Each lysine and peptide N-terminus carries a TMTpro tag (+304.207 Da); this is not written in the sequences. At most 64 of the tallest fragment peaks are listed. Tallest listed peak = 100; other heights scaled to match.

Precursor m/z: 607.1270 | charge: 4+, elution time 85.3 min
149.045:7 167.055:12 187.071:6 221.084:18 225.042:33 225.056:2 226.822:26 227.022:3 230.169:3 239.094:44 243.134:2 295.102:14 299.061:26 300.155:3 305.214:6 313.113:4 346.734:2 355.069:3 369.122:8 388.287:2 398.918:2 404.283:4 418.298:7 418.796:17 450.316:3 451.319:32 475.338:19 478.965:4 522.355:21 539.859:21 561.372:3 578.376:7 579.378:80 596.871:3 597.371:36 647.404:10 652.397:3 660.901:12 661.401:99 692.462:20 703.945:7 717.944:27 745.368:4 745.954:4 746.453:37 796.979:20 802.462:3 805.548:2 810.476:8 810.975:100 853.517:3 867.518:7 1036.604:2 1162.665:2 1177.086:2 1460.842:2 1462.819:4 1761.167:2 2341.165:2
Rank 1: VKIEDQIGEILGAK - 99%
Elemental formula: C91[13C]21H192N20[15N]6O31
Monoisotopic mass: 2424.4773 Da
Precursor error: +0.6 ppm
Backbone bonds with an ion: 13 of 13
Marked peaks:
149.045 7 unassigned
167.055 12 unassigned
187.071 6 int(GE)
221.084 18 unassigned
225.042 33 unassigned
225.056 2 unassigned
226.822 26 unassigned
227.022 3 unassigned
230.169 3 unassigned
239.094 44 unassigned
243.134 2 int(IE)
295.102 14 unassigned
299.061 26 unassigned
300.155 3 int(IGE)
305.214 6 cleaved tag
313.113 4 unassigned
346.734 2 y4^2
355.069 3 unassigned
369.122 8 unassigned
388.287 2 unassigned
398.918 2 unassigned
404.283 4 b1
418.298 7 unassigned
418.796 17 b2^2
450.316 3 unassigned
451.319 32 y1
475.338 19 b3^2
478.965 4 unassigned
522.355 21 y2
539.859 21 b4^2
561.372 3 unassigned
578.376 7 unassigned
579.378 80 y3
596.871 3 unassigned
597.371 36 b5^2
647.404 10 unassigned
652.397 3 b6-H2O^2
660.901 12 unassigned
661.401 99 b6^2
692.462 20 y4
703.945 7 unassigned
717.944 27 b7^2
745.368 4 unassigned
745.954 4 unassigned
746.453 37 b8^2
796.979 20 unassigned
802.462 3 b9-NH3^2
805.548 2 y5
810.476 8 unassigned
810.975 100 b9^2
853.517 3 unassigned
867.518 7 b10^2
1036.604 2 unassigned
1162.665 2 unassigned
1177.086 2 unassigned
1460.842 2 unassigned
1462.819 4 unassigned
1761.167 2 unassigned
2341.165 2 unassigned

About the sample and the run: Proteolysis: trypsin. The spectra were recorded on Orbitrap Fusion Lumos.